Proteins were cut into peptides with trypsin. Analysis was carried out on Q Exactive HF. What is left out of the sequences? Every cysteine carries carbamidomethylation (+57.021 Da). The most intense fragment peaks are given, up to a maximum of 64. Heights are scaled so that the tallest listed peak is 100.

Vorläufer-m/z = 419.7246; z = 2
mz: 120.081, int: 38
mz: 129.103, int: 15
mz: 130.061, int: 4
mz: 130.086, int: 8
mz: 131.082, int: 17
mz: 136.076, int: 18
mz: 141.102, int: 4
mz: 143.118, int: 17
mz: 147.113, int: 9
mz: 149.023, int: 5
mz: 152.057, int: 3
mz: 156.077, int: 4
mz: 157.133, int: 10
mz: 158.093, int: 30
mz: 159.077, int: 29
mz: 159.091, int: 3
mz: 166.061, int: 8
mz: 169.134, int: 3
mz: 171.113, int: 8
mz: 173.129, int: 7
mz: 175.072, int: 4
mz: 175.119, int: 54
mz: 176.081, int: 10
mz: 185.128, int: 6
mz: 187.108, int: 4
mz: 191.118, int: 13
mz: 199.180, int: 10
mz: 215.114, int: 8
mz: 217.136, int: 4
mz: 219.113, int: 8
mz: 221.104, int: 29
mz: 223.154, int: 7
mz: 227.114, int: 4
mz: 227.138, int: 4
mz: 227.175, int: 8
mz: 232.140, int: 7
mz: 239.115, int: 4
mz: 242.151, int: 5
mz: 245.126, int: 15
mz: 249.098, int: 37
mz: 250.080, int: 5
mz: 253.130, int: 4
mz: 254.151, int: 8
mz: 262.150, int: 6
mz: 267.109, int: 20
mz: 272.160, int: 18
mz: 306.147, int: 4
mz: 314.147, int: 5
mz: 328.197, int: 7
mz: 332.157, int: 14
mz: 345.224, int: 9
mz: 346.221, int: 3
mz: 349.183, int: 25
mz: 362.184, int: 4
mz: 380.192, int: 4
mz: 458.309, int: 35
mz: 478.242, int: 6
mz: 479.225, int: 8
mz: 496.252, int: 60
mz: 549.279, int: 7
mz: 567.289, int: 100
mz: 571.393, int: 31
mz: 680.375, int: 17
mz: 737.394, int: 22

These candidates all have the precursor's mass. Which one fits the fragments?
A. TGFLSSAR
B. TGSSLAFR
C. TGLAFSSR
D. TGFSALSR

C - TGLAFSSR. The b and y ions that match come to 5 for A, 4 for B, 9 for C and 6 for D.

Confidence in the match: confident
Peak identities:
mz,ion
120.081,imm F
131.082,a2
143.118,int. GL-CO
157.133,int. LA-CO
158.093,y1-NH3
159.077,b2
171.113,int. GL
175.072,int. SS
175.119,y1
185.128,int. LA
191.118,int. AF-CO
219.113,int. AF
242.151,int. GLA
245.126,y2-NH3
254.151,b3-H2O
262.150,y2
272.160,b3
306.147,int. AFS
332.157,y3-NH3
349.183,y3
478.242,y4-H2O
479.225,y4-NH3
496.252,y4
549.279,y5-H2O
567.289,y5
680.375,y6
737.394,y7
Probably co-isolated: EHILLGR, charge 2, m/z 419.25; its peaks: y2 232.140, b2 267.109, y3 345.224, b3 380.192, y4 458.309, y5 571.393